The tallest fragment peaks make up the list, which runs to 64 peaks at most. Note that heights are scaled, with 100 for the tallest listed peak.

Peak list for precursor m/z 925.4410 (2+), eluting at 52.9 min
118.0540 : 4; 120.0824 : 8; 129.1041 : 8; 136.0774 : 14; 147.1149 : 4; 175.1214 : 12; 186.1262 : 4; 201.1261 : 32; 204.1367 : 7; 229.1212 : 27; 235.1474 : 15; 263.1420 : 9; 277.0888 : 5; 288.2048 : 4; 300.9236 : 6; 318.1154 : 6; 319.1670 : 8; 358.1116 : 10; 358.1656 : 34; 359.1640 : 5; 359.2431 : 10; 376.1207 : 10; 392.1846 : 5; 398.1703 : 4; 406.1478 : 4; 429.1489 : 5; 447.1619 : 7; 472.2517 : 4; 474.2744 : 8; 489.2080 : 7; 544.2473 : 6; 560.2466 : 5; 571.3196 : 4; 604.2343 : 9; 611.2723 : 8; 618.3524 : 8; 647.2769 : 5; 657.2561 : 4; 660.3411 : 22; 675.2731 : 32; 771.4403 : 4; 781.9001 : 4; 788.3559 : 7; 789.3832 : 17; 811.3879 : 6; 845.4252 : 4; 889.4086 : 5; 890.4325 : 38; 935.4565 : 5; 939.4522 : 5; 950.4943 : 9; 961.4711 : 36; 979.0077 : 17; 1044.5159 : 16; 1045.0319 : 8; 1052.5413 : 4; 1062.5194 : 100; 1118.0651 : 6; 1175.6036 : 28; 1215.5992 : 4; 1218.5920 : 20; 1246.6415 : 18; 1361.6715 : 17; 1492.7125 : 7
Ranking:
#1 DIEMDAITATEGEDAIR (almost certain, 99%)
PTMs: none
Molecular formula: C75H124N20O32S
Calculated monoisotopic mass: 1848.8411 Da
Mass error: +14.2 ppm
Observed mass: 1848.867 Da
Interpreted peaks: 175.1214 y(1), 201.1261 a(2), 229.1212 b(2), 288.2048 y(2), 318.1154 internal MDA, 358.1116 internal EMD-18, 358.1656 b(3), 359.2431 y(3), 376.1207 internal EMD, 447.1619 internal EMDA, 474.2744 y(4), 489.2080 b(4), 604.2343 b(5), 647.2769 a(6), 660.3411 y(6), 675.2731 b(6), 788.3559 b(7), 789.3832 y(7), 811.3879 y(15)^2, 889.4086 b(8), 890.4325 y(8), 961.4711 y(9), 1044.5159 y(10)-18, 1062.5194 y(10), 1175.6036 y(11), 1246.6415 y(12), 1361.6715 y(13), 1492.7125 y(14)

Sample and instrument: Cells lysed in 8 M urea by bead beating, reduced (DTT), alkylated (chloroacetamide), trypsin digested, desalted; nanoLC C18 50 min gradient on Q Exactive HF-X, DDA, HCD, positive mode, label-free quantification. Experimental condition: material: bacterial cells; medium: meat simulation medium; time: exponential growth phase. Peptides were produced with trypsin as the protease. Instrument: Q Exactive HF-X; fragmentation: HCD.